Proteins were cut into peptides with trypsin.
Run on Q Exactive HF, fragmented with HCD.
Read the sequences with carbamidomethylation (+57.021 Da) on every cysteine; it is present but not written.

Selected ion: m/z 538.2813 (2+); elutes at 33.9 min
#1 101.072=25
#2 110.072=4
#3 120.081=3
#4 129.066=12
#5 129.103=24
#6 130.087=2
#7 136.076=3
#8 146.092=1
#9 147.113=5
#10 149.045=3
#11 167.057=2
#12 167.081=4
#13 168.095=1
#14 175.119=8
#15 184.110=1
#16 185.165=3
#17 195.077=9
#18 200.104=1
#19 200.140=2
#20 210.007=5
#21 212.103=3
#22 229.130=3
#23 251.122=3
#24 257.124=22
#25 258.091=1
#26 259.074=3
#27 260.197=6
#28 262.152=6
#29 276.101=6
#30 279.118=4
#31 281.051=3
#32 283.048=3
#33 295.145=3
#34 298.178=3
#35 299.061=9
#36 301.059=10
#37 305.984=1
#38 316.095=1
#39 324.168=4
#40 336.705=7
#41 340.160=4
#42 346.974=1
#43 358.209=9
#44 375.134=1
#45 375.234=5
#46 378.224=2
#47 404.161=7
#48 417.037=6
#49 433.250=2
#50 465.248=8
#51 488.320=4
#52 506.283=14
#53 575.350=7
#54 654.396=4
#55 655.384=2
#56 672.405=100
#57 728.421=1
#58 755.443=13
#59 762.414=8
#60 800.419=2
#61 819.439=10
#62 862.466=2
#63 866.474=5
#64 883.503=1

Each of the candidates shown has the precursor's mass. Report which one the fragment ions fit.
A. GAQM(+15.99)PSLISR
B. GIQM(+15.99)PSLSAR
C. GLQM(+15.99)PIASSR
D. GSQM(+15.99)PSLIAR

A; GAQM(+15.99)PSLISR. Totals of matched b and y ions: 11 for A, 1 for B, 2 for C and 1 for D.

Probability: 0.99
Assignments:
175.119 → y1
262.152 → y2
375.234 → y3
488.320 → y4
575.350 → y5
672.405 → y6
336.705 → y6^2
819.439 → y7
129.066 → b2
257.124 → b3
404.161 → b4
358.209 → y3-NH3
654.396 → y6-H2O
655.384 → y6-NH3
755.443 → y7-CH4SO
883.503 → y8-CH4SO
465.248 → y8-H2O^2
340.160 → b4-CH4SO
101.072 → a2
229.130 → a3
506.283 → precursor-CH4SO^2
200.104 → int AQ
276.101 → int QM(+15.99)
298.178 → int PSL